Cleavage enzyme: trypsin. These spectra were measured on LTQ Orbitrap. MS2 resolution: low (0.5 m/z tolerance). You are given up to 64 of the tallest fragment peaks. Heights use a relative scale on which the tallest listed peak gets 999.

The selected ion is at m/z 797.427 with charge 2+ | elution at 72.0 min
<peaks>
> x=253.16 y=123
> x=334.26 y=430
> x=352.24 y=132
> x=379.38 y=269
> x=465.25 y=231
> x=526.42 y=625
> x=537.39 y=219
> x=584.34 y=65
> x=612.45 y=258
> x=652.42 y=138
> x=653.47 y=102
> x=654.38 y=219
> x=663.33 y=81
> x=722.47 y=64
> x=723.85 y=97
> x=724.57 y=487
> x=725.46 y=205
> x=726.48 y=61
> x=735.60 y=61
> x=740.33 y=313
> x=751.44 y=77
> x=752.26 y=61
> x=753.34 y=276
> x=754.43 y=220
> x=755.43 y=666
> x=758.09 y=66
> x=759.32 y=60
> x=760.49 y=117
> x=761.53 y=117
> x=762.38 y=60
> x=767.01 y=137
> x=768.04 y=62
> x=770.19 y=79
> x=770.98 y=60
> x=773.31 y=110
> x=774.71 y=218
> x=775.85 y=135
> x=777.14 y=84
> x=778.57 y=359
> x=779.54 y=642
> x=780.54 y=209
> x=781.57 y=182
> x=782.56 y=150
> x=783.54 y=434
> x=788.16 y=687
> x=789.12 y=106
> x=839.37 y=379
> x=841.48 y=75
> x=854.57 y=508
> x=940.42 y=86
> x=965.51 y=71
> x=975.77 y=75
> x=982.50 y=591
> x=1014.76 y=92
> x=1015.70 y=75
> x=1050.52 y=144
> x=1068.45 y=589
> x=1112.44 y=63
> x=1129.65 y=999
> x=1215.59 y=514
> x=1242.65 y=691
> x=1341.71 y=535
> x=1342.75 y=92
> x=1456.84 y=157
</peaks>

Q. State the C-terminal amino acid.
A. Arginine (R)

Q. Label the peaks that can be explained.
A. 253.16 b_2, 334.26 b_3-H2O, 352.24 b_3, 379.38 y_3, 465.25 b_4, 526.42 y_4, 584.34 a_5, 612.45 b_5, 654.38 y_5, 722.47 b_6-H2O, 740.33 b_6, 755.43 y_6, 788.16 precursor-H2O++, 839.37 b_7, 854.57 y_7, 940.42 b_8, 965.51 y_8-NH3, 982.50 y_8, 1050.52 b_9-H2O, 1068.45 b_9, 1112.44 y_9-NH3, 1129.65 y_9, 1215.59 b_10, 1242.65 y_10, 1341.71 y_11, 1342.75 y_11 M+1, 1456.84 y_12

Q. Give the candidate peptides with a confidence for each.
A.
1. HDVLFQVTQFPTR[+6.0201] (99%)

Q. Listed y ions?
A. y3, y4, y5, y6, y7, y8, y9, y10, y11 and y12.

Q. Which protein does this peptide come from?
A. Chondroitin sulfate proteoglycan 4 (Cspg4, Q8VHY0), residues 1750 to 1762.